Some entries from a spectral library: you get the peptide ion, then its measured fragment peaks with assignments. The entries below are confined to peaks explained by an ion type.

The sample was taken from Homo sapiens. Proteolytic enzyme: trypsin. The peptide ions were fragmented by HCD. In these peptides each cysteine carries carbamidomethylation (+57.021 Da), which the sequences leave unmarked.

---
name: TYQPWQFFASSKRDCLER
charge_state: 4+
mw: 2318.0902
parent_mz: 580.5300
peaks:
  120.081: 51  # Imm-F
  136.076: 28  # Imm-Y
  159.092: 33  # Imm-W
  175.119: 29  # y1
  237.123: 100  # a2
  256.144: 28  # internal-PW-CO
  265.118: 15  # b2
  284.139: 25  # internal-PW
  315.145: 9  # internal-WQ
  412.198: 21  # internal-QPW
  575.784: 22  # y9(2+)
  577.277: 14  # y4
  611.303: 40  # y10(2+)
  684.838: 44  # y11(2+)
  749.855: 8  # y12-NH3(2+)
  758.371: 57  # y12(2+)
  813.888: 24  # y13-NH3(2+)
  822.401: 39  # y13(2+)
  831.374: 6  # y6-NH3
  915.440: 22  # y14(2+)
Chance of being right: 99%

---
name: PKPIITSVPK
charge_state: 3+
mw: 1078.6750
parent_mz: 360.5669
peaks:
  129.102: 24  # y1-H2O
  130.086: 5  # y1-NH3
  147.113: 13  # y1
  183.149: 16  # internal-PI-CO
  211.144: 8  # internal-PI
  226.155: 22  # b2
  244.166: 100  # y2
  339.240: 7  # internal-KPI
  343.235: 10  # y3
  354.562: 4  # precursor-H2O(3+)
  408.299: 5  # a4
  430.266: 18  # y4
  436.291: 8  # b4
  531.314: 39  # y5
  644.397: 4  # y6
Chance of being right: 99%

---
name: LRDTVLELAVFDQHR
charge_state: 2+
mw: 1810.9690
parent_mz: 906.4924
peaks:
  110.071: 19  # Imm-H
  175.120: 63  # y1
  253.166: 28  # b2-NH3
  270.193: 8  # b2
  368.193: 7  # b3-NH3
  385.220: 19  # b3
  422.228: 6  # y3-H2O
  440.236: 100  # y3
  469.244: 5  # b4-NH3
  568.312: 6  # b5-NH3
  685.306: 6  # y5-NH3
  702.330: 13  # y5
  801.402: 7  # y6
  827.462: 22  # b7
  872.443: 17  # y7
  897.487: 13  # precursor-H2O(2+)
  897.983: 16  # precursor-NH3(2+)
  985.524: 17  # y8
  1011.585: 7  # b9
  1110.649: 8  # b10
  1114.554: 15  # y9
  1227.646: 27  # y10
  1372.742: 56  # b12
  1427.765: 6  # y12
  1500.806: 6  # b13
  1542.784: 14  # y13
  1637.864: 6  # b14
Chance of being right: 99%

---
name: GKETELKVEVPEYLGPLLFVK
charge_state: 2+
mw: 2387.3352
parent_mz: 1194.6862
peaks:
  129.103: 15  # y1-H2O
  186.125: 8  # b2
  227.105: 7  # internal-PE
  246.183: 9  # y2
  297.158: 10  # b3-H2O
  315.169: 9  # b3
  360.143: 8  # internal-ETE
  390.169: 12  # internal-PEY
  393.253: 24  # y3
  506.338: 15  # y4
  527.251: 10  # b5-H2O
  545.261: 22  # b5
  630.350: 10  # a6
  640.335: 14  # b6-H2O
  658.346: 45  # b6
  716.476: 20  # y6
  773.499: 37  # y7
  786.442: 39  # b7
  836.950: 9  # b15(2+)
  867.500: 27  # b8-H2O
  885.509: 51  # b8
  942.019: 11  # b17(2+)
  998.561: 12  # b18(2+)
  1014.556: 36  # b9
  1049.650: 10  # y9
  1072.100: 9  # b19(2+)
  1072.599: 13  # b19(2+) M+1
  1095.616: 9  # b10-H2O
  1113.625: 90  # b10
  1185.678: 9  # precursor-H2O(2+)
  1275.746: 100  # y11
  1374.816: 22  # y12
  1503.853: 39  # y13
  1602.929: 32  # y14
  1615.875: 9  # b14
  1731.028: 15  # y15
Chance of being right: 99%

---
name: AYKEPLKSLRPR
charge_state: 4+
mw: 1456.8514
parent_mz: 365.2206
peaks:
  136.076: 71  # Imm-Y
  175.119: 10  # y1
  183.150: 12  # internal-PL-CO
  207.113: 33  # a2
  211.144: 3  # internal-PL
  242.186: 3  # internal-LK
  272.172: 13  # y2
  292.167: 6  # internal-YK
  314.699: 14  # y5(2+)
  322.880: 7  # y8(3+)
  370.233: 7  # y6-NH3(2+)
  378.746: 29  # y6(2+)
  408.591: 3  # y10(3+)
  435.288: 21  # y7(2+)
  462.946: 3  # y11(3+)
  475.303: 9  # y8-NH3(2+)
  483.815: 100  # y8(2+)
  492.244: 7  # b4
  539.330: 17  # y9-H2O(2+)
  548.335: 28  # y9(2+)
  611.366: 13  # y5-NH3
  628.389: 12  # y5
  739.458: 3  # y6-NH3
  756.490: 9  # y6
Chance of being right: 99%